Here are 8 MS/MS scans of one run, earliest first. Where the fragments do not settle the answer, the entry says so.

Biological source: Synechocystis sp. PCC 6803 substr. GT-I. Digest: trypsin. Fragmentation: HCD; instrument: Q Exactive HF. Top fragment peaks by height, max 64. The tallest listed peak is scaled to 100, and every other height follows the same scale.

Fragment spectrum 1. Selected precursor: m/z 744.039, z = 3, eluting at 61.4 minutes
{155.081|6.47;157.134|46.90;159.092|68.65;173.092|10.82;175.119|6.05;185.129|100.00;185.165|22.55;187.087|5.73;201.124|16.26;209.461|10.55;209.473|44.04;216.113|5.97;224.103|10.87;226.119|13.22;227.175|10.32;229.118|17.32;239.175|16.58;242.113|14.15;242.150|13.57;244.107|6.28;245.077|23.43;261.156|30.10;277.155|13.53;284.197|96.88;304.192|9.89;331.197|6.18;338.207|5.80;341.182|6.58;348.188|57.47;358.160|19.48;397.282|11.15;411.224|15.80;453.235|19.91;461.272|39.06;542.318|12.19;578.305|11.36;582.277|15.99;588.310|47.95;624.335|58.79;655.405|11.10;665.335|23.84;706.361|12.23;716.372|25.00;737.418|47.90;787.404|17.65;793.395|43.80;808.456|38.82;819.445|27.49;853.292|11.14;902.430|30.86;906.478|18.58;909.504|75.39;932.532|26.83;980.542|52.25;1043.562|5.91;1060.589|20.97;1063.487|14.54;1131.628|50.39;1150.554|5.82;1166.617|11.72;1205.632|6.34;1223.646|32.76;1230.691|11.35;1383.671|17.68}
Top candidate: ALVIGGDGYC[+57.0215]GWATALYLSNK selected as M+1 - 99%
Peak assignments:
{155.081|6.47 internal AT-H2O;157.134|46.90 a2;159.092|68.65 W immonium;173.092|10.82 internal AT;175.119|6.05 none;185.129|100.00 b2;185.165|22.55 none;187.087|5.73 none;201.124|16.26 internal LS;209.461|10.55 none;209.473|44.04 none;216.113|5.97 internal GW-CO;224.103|10.87 none;226.119|13.22 none;227.175|10.32 none;229.118|17.32 none;239.175|16.58 none;242.113|14.15 none;242.150|13.57 none;244.107|6.28 internal GW;245.077|23.43 none;261.156|30.10 y2;277.155|13.53 internal LY;284.197|96.88 b3;304.192|9.89 none;331.197|6.18 none;338.207|5.80 none;341.182|6.58 none;348.188|57.47 y3;358.160|19.48 none;397.282|11.15 b4;411.224|15.80 none;453.235|19.91 none;461.272|39.06 y4;542.318|12.19 none;578.305|11.36 none;582.277|15.99 none;588.310|47.95 none;624.335|58.79 y5;655.405|11.10 none;665.335|23.84 none;706.361|12.23 none;716.372|25.00 none;737.418|47.90 y6;787.404|17.65 none;793.395|43.80 none;808.456|38.82 y7;819.445|27.49 none;853.292|11.14 none;902.430|30.86 none;906.478|18.58 none;909.504|75.39 y8;932.532|26.83 none;980.542|52.25 y9;1043.562|5.91 none;1060.589|20.97 none;1063.487|14.54 b11;1131.628|50.39 none;1150.554|5.82 none;1166.617|11.72 y10;1205.632|6.34 y11-H2O;1223.646|32.76 y11;1230.691|11.35 none;1383.671|17.68 y12}

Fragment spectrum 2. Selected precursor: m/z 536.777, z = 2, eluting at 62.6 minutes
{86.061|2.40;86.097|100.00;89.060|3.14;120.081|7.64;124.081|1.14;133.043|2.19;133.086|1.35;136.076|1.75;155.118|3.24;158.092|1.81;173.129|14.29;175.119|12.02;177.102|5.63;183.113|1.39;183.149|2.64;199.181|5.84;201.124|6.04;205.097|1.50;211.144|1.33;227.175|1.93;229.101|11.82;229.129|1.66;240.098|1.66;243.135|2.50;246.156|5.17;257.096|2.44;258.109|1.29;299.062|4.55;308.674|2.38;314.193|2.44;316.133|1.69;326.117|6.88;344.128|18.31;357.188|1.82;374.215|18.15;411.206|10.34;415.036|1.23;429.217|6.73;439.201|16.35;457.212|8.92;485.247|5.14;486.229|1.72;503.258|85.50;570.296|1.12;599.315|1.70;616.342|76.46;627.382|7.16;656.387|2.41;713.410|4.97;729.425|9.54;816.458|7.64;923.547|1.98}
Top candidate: C[+39.9949]LSLIEQAR - 75%
Peak assignments:
{86.061|2.40 none;86.097|100.00 L/I immonium;89.060|3.14 none;120.081|7.64 none;124.081|1.14 none;133.043|2.19 none;133.086|1.35 none;136.076|1.75 none;155.118|3.24 none;158.092|1.81 y1-NH3;173.129|14.29 internal LS-CO;175.119|12.02 y1;177.102|5.63 none;183.113|1.39 internal LS-H2O;183.149|2.64 none;199.181|5.84 internal LI-CO;201.124|6.04 internal LS;205.097|1.50 none;211.144|1.33 none;227.175|1.93 internal LI;229.101|11.82 a2;229.129|1.66 y2-NH3;240.098|1.66 internal EQ-H2O;243.135|2.50 internal IE;246.156|5.17 y2;257.096|2.44 b2;258.109|1.29 internal EQ;299.062|4.55 none;308.674|2.38 y5^2+;314.193|2.44 none;316.133|1.69 a3;326.117|6.88 b3-H2O;344.128|18.31 b3;357.188|1.82 y3-NH3;374.215|18.15 y3;411.206|10.34 none;415.036|1.23 none;429.217|6.73 a4;439.201|16.35 b4-H2O;457.212|8.92 b4;485.247|5.14 y4-H2O;486.229|1.72 y4-NH3;503.258|85.50 y4;570.296|1.12 b5;599.315|1.70 y5-NH3;616.342|76.46 y5;627.382|7.16 none;656.387|2.41 none;713.410|4.97 none;729.425|9.54 y6;816.458|7.64 y7;923.547|1.98 none}

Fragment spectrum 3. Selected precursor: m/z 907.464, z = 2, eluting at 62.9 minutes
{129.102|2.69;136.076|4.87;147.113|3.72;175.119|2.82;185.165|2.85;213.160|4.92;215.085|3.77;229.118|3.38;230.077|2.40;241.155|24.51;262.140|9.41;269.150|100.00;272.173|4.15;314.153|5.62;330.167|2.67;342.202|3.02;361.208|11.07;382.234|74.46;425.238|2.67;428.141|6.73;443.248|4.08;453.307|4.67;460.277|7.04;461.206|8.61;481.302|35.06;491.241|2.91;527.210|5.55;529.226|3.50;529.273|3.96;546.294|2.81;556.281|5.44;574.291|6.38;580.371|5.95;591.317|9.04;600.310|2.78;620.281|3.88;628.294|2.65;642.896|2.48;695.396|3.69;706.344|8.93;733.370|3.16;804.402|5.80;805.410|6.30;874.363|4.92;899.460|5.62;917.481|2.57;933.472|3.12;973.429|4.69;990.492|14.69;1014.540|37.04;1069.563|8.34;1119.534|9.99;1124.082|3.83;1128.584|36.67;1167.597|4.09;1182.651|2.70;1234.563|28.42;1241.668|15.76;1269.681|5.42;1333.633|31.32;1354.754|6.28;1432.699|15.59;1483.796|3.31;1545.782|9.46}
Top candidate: [+26.0157]-IEIVVDEGQVDMVVDK - 90%
Peak assignments:
{129.102|2.69 y1-H2O;136.076|4.87 none;147.113|3.72 y1;175.119|2.82 none;185.165|2.85 internal IV-CO;213.160|4.92 internal IV;215.085|3.77 none;229.118|3.38 none;230.077|2.40 none;241.155|24.51 a2;262.140|9.41 y2;269.150|100.00 b2;272.173|4.15 none;314.153|5.62 none;330.167|2.67 none;342.202|3.02 internal EIV;361.208|11.07 y3;382.234|74.46 b3;425.238|2.67 none;428.141|6.73 none;443.248|4.08 y4-NH3;453.307|4.67 a4;460.277|7.04 y4;461.206|8.61 none;481.302|35.06 b4;491.241|2.91 none;527.210|5.55 none;529.226|3.50 none;529.273|3.96 none;546.294|2.81 none;556.281|5.44 none;574.291|6.38 y5-NH3;580.371|5.95 b5;591.317|9.04 y5;600.310|2.78 none;620.281|3.88 none;628.294|2.65 none;642.896|2.48 none;695.396|3.69 b6;706.344|8.93 y6;733.370|3.16 none;804.402|5.80 none;805.410|6.30 y7;874.363|4.92 none;899.460|5.62 none;917.481|2.57 none;933.472|3.12 y8;973.429|4.69 none;990.492|14.69 y9;1014.540|37.04 none;1069.563|8.34 none;1119.534|9.99 y10;1124.082|3.83 none;1128.584|36.67 none;1167.597|4.09 none;1182.651|2.70 none;1234.563|28.42 y11;1241.668|15.76 none;1269.681|5.42 none;1333.633|31.32 y12;1354.754|6.28 none;1432.699|15.59 y13;1483.796|3.31 none;1545.782|9.46 y14}

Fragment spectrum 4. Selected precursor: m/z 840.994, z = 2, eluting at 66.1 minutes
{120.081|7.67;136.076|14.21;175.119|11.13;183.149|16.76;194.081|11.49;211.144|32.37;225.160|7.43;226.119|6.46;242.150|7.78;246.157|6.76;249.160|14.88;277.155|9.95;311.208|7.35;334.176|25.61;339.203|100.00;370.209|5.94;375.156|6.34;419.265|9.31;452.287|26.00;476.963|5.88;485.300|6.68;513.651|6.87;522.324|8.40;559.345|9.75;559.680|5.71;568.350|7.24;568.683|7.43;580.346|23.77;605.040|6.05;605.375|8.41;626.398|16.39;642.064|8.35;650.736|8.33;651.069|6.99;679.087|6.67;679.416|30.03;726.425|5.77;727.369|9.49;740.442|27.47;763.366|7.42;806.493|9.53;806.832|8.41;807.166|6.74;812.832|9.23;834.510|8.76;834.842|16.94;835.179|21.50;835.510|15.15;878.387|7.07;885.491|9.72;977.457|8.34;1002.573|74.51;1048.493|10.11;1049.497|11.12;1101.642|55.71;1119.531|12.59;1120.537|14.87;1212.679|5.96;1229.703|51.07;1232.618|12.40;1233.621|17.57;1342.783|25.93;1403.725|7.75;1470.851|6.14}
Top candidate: [+26.0157]-IAQLQVYVNPIAVAR - 85%
Peak assignments:
{120.081|7.67 none;136.076|14.21 Y immonium;175.119|11.13 y1;183.149|16.76 a2;194.081|11.49 none;211.144|32.37 b2;225.160|7.43 none;226.119|6.46 none;242.150|7.78 internal QL;246.157|6.76 y2;249.160|14.88 none;277.155|9.95 none;311.208|7.35 a3;334.176|25.61 none;339.203|100.00 b3;370.209|5.94 internal QLQ;375.156|6.34 none;419.265|9.31 none;452.287|26.00 b4;476.963|5.88 none;485.300|6.68 none;513.651|6.87 none;522.324|8.40 none;559.345|9.75 none;559.680|5.71 none;568.350|7.24 none;568.683|7.43 none;580.346|23.77 b5;605.040|6.05 none;605.375|8.41 none;626.398|16.39 y6;642.064|8.35 none;650.736|8.33 none;651.069|6.99 none;679.087|6.67 none;679.416|30.03 b6;726.425|5.77 none;727.369|9.49 none;740.442|27.47 y7;763.366|7.42 none;806.493|9.53 none;806.832|8.41 none;807.166|6.74 none;812.832|9.23 none;834.510|8.76 none;834.842|16.94 none;835.179|21.50 none;835.510|15.15 none;878.387|7.07 none;885.491|9.72 none;977.457|8.34 none;1002.573|74.51 y9;1048.493|10.11 none;1049.497|11.12 none;1101.642|55.71 y10;1119.531|12.59 none;1120.537|14.87 none;1212.679|5.96 y11-NH3;1229.703|51.07 y11;1232.618|12.40 none;1233.621|17.57 none;1342.783|25.93 y12;1403.725|7.75 none;1470.851|6.14 y13}

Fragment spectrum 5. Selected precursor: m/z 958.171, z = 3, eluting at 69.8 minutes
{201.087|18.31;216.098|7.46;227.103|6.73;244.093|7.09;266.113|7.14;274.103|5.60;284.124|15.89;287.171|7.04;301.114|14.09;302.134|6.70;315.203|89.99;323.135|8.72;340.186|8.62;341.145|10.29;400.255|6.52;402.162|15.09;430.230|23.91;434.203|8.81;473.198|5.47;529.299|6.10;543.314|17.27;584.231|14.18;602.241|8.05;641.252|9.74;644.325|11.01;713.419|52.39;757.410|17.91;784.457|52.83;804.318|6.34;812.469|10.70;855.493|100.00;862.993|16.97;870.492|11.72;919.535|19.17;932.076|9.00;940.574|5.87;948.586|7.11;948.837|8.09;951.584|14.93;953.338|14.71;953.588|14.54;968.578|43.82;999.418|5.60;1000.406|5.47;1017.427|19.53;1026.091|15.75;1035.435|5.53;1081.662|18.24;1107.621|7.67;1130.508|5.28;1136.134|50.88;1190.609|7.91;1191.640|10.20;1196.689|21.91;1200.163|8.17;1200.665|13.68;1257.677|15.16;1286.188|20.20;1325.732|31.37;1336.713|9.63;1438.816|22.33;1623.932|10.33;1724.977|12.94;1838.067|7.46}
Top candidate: EATGNQ[+0.9840]GYNVITGKIEDLIAAGIIDPAK - 60% or EATGN[+0.9840]QGYNVITGKIEDLIAAGIIDPAK - 40%
Peak assignments under the best match:
{201.087|18.31 b2;216.098|7.46 internal NQ[+0.9840]-CO;227.103|6.73 none;244.093|7.09 internal NQ[+0.9840];266.113|7.14 none;274.103|5.60 none;284.124|15.89 b3-H2O;287.171|7.04 internal TGK;301.114|14.09 internal GNQ[+0.9840];302.134|6.70 b3;315.203|89.99 y3;323.135|8.72 none;340.186|8.62 none;341.145|10.29 b4-H2O;400.255|6.52 internal ITGK;402.162|15.09 internal TGNQ[+0.9840];430.230|23.91 y4;434.203|8.81 internal GYNV;473.198|5.47 b5;529.299|6.10 none;543.314|17.27 y5;584.231|14.18 b6-H2O;602.241|8.05 b6;641.252|9.74 b7-H2O;644.325|11.01 none;713.419|52.39 y7;757.410|17.91 none;784.457|52.83 y8;804.318|6.34 b8-H2O;812.469|10.70 y16^2+;855.493|100.00 y9;862.993|16.97 y17^2+;870.492|11.72 none;919.535|19.17 y18^2+;932.076|9.00 none;940.574|5.87 none;948.586|7.11 none;948.837|8.09 none;951.584|14.93 none;953.338|14.71 none;953.588|14.54 none;968.578|43.82 y10;999.418|5.60 none;1000.406|5.47 none;1017.427|19.53 b10-H2O;1026.091|15.75 y20^2+;1035.435|5.53 b10;1081.662|18.24 y11;1107.621|7.67 y21^2+;1130.508|5.28 b11-H2O;1136.134|50.88 y22^2+;1190.609|7.91 none;1191.640|10.20 y23-H2O^2+;1196.689|21.91 y12;1200.163|8.17 none;1200.665|13.68 y23^2+;1257.677|15.16 y24^2+;1286.188|20.20 y25^2+;1325.732|31.37 y13;1336.713|9.63 y26^2+;1438.816|22.33 y14;1623.932|10.33 y16;1724.977|12.94 y17;1838.067|7.46 y18}

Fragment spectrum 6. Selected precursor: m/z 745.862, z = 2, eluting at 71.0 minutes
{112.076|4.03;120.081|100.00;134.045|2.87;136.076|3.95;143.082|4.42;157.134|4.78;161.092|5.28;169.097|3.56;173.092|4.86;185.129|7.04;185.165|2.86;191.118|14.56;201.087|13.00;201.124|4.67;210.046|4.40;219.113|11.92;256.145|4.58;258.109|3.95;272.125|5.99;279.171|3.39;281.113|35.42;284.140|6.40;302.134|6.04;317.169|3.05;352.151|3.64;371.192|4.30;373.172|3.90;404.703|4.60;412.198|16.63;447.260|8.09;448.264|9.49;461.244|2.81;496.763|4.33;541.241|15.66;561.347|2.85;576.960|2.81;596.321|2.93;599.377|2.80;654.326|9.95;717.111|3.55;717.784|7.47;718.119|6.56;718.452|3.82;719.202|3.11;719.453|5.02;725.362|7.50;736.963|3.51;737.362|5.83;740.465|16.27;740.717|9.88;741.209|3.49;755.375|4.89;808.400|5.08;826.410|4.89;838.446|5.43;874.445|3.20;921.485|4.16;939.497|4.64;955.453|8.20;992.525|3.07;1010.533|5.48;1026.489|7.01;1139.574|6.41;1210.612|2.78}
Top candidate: LAPWQELTAEAFD - 99%
Peak assignments:
{112.076|4.03 none;120.081|100.00 F immonium;134.045|2.87 y1;136.076|3.95 none;143.082|4.42 none;157.134|4.78 a2;161.092|5.28 none;169.097|3.56 internal AP;173.092|4.86 internal TA;185.129|7.04 b2;185.165|2.86 none;191.118|14.56 internal AF-CO;201.087|13.00 internal AE;201.124|4.67 none;210.046|4.40 none;219.113|11.92 internal AF;256.145|4.58 internal PW-CO;258.109|3.95 internal QE;272.125|5.99 internal AEA;279.171|3.39 none;281.113|35.42 y2;284.140|6.40 internal PW;302.134|6.04 internal TAE;317.169|3.05 none;352.151|3.64 y3;371.192|4.30 internal QEL;373.172|3.90 internal TAEA;404.703|4.60 none;412.198|16.63 internal PWQ;447.260|8.09 none;448.264|9.49 none;461.244|2.81 none;496.763|4.33 none;541.241|15.66 internal PWQE;561.347|2.85 none;576.960|2.81 none;596.321|2.93 b5;599.377|2.80 none;654.326|9.95 internal PWQEL;717.111|3.55 none;717.784|7.47 none;718.119|6.56 none;718.452|3.82 none;719.202|3.11 none;719.453|5.02 none;725.362|7.50 b6;736.963|3.51 none;737.362|5.83 none;740.465|16.27 none;740.717|9.88 none;741.209|3.49 none;755.375|4.89 internal PWQELT;808.400|5.08 none;826.410|4.89 none;838.446|5.43 b7;874.445|3.20 none;921.485|4.16 b8-H2O;939.497|4.64 b8;955.453|8.20 none;992.525|3.07 b9-H2O;1010.533|5.48 b9;1026.489|7.01 none;1139.574|6.41 b10;1210.612|2.78 b11}

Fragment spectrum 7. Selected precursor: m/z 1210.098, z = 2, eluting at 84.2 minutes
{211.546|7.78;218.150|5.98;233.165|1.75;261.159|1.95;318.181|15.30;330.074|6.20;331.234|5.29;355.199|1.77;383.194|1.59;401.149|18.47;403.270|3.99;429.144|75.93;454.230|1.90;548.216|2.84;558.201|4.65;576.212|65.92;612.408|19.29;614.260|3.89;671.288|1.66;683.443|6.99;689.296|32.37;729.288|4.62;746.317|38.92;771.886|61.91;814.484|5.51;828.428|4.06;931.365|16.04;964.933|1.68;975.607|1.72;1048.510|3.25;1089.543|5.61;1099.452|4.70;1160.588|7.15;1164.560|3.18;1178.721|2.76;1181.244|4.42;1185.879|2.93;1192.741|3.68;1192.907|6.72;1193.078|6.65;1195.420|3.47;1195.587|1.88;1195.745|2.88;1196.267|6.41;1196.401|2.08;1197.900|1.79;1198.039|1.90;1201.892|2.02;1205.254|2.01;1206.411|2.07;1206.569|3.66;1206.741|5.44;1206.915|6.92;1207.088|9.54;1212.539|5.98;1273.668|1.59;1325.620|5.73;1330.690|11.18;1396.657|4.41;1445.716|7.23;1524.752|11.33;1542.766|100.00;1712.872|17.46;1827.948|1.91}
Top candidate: C[+57.0215]DAVFLGLPN[+0.9840]GLAC[+57.0215]DMAPALLAK selected as M+1 - 90%
Peak assignments:
{211.546|7.78 none;218.150|5.98 y2;233.165|1.75 none;261.159|1.95 none;318.181|15.30 internal AVF;330.074|6.20 none;331.234|5.29 y3;355.199|1.77 none;383.194|1.59 internal GLPN[+0.9840];401.149|18.47 none;403.270|3.99 none;429.144|75.93 none;454.230|1.90 internal PN[+0.9840]GLA;548.216|2.84 none;558.201|4.65 none;576.212|65.92 none;612.408|19.29 y6;614.260|3.89 internal PN[+0.9840]GLAC[+57.0215];671.288|1.66 none;683.443|6.99 y7;689.296|32.37 none;729.288|4.62 none;746.317|38.92 none;771.886|61.91 y15^2+;814.484|5.51 y8;828.428|4.06 y16^2+;931.365|16.04 none;964.933|1.68 none;975.607|1.72 none;1048.510|3.25 none;1089.543|5.61 y10;1099.452|4.70 none;1160.588|7.15 y11;1164.560|3.18 none;1178.721|2.76 none;1181.244|4.42 none;1185.879|2.93 none;1192.741|3.68 none;1192.907|6.72 none;1193.078|6.65 none;1195.420|3.47 none;1195.587|1.88 none;1195.745|2.88 none;1196.267|6.41 none;1196.401|2.08 none;1197.900|1.79 none;1198.039|1.90 none;1201.892|2.02 none;1205.254|2.01 none;1206.411|2.07 none;1206.569|3.66 none;1206.741|5.44 none;1206.915|6.92 none;1207.088|9.54 none;1212.539|5.98 none;1273.668|1.59 y12;1325.620|5.73 none;1330.690|11.18 y13;1396.657|4.41 none;1445.716|7.23 y14;1524.752|11.33 y15-H2O;1542.766|100.00 y15;1712.872|17.46 y17;1827.948|1.91 none}

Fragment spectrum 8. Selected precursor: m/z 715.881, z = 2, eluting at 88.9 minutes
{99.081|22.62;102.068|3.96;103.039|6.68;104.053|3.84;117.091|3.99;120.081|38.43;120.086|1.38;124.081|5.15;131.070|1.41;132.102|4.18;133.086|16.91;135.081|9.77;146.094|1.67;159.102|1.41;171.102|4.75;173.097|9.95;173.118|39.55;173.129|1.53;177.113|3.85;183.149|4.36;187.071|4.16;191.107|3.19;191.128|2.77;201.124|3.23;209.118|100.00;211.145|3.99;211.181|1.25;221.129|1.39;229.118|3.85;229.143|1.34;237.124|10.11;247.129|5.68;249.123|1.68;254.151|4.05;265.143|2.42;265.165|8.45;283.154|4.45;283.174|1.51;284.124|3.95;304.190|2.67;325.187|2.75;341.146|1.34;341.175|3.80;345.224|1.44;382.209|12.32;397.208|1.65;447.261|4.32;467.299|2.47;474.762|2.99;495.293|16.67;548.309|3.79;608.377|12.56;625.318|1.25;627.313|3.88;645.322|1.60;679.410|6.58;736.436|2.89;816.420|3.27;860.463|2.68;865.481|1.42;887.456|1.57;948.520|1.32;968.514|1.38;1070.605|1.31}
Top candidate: [+26.0157]-INAGLLAGETFADL - 90%
Peak assignments:
{99.081|22.62 none;102.068|3.96 none;103.039|6.68 none;104.053|3.84 none;117.091|3.99 none;120.081|38.43 F immonium;120.086|1.38 none;124.081|5.15 none;131.070|1.41 none;132.102|4.18 y1;133.086|16.91 none;135.081|9.77 none;146.094|1.67 none;159.102|1.41 none;171.102|4.75 none;173.097|9.95 none;173.118|39.55 none;173.129|1.53 none;177.113|3.85 none;183.149|4.36 none;187.071|4.16 none;191.107|3.19 none;191.128|2.77 none;201.124|3.23 none;209.118|100.00 none;211.145|3.99 none;211.181|1.25 none;221.129|1.39 none;229.118|3.85 y2-H2O;229.143|1.34 none;237.124|10.11 b2-NH3;247.129|5.68 y2;249.123|1.68 none;254.151|4.05 b2;265.143|2.42 none;265.165|8.45 none;283.154|4.45 none;283.174|1.51 none;284.124|3.95 none;304.190|2.67 none;325.187|2.75 b3;341.146|1.34 none;341.175|3.80 none;345.224|1.44 none;382.209|12.32 b4;397.208|1.65 none;447.261|4.32 none;467.299|2.47 a5;474.762|2.99 none;495.293|16.67 b5;548.309|3.79 none;608.377|12.56 b6;625.318|1.25 none;627.313|3.88 none;645.322|1.60 none;679.410|6.58 b7;736.436|2.89 b8;816.420|3.27 none;860.463|2.68 none;865.481|1.42 b9;887.456|1.57 none;948.520|1.32 b10-H2O;968.514|1.38 none;1070.605|1.31 none}